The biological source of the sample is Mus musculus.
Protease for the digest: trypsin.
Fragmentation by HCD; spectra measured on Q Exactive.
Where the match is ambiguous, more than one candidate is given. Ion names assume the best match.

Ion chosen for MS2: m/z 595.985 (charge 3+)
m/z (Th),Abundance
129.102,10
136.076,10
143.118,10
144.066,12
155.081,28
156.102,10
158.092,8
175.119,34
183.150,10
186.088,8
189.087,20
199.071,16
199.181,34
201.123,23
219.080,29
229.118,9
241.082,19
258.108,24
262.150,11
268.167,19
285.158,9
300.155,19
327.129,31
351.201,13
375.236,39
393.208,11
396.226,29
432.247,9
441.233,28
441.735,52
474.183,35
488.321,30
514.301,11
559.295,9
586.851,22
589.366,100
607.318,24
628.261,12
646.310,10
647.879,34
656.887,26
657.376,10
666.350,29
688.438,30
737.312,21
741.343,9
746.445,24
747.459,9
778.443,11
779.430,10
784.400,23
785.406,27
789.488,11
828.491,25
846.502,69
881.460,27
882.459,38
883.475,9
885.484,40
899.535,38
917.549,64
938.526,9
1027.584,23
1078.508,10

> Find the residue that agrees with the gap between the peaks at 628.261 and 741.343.
The gap comes to 113.082. The residue that fits is leucine or isoleucine (L/I), residue mass 113.084.

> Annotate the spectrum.
* 175.12 = y1 +R
* 262.15 = y2 +S
* 375.24 = y3 +I
* 488.32 = y4 +I
* 589.37 = y5 +T
* 688.44 = y6 +V
* 789.49 = y7 +T
* 846.50 = y8 +G
* 917.55 = y9 +A
* 656.89 = y13²⁺
* 474.18 = b4
* 628.26 = b6 +PG
* 741.34 = b7 +I
* 158.09 = y1-NH3
* 828.49 = y8-H2O
* 899.54 = y9-H2O
* 1027.58 = y10-H2O
* 514.30 = y10-H2O²⁺
* 647.88 = y13-H2O²⁺
* 199.07 = b2-H2O
* 327.13 = b3-H2O
* 189.09 = a2
* 155.08 = int. PG
* 201.12 = int. TV
* 258.11 = int. QE
* 268.17 = int. PGI
* 396.23 = int. PGIQ

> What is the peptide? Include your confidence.
DTQEPGIQAGTVTIISR (very strong, 99%)